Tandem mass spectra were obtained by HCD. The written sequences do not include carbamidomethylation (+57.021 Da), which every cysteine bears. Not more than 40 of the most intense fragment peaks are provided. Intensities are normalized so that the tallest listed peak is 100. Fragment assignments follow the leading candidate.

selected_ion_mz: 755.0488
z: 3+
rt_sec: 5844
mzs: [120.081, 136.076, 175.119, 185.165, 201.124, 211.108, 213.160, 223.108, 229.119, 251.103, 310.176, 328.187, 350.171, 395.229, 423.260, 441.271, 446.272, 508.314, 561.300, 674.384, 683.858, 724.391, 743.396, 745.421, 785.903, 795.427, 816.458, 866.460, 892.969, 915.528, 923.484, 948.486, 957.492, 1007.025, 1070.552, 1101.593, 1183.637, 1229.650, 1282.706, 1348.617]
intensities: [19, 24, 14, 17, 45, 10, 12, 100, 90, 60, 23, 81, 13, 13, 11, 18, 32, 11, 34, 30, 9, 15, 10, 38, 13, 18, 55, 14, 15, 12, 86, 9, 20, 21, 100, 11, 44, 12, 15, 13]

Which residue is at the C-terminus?
R = arginine.

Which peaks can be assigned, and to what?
[(175.119, "y1 +R"), (446.272, "y4 +ALS"), (561.300, "y5 +D"), (674.384, "y6 +L"), (745.421, "y7 +A"), (816.458, "y8 +A"), (915.528, "y9 +V"), (1101.593, "y11 +DA"), (1229.650, "y12 +Q"), (683.858, "y13^2 +H"), (785.903, "y15^2 +FG"), (892.969, "y17^2 +TL"), (957.492, "y18^2 +E"), (1007.025, "y19^2 +V"), (251.103, "b2 +SY"), (350.171, "b3 +V"), (1348.617, "b12"), (948.486, "y18-18^2"), (223.108, "a2"), (201.124, "internal LS"), (211.108, "internal VE-18"), (229.119, "internal VE"), (120.081, "immonium F"), (136.076, "immonium Y")]

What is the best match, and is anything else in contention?
SYVETLFGHQDAVAALDALSR [0.99]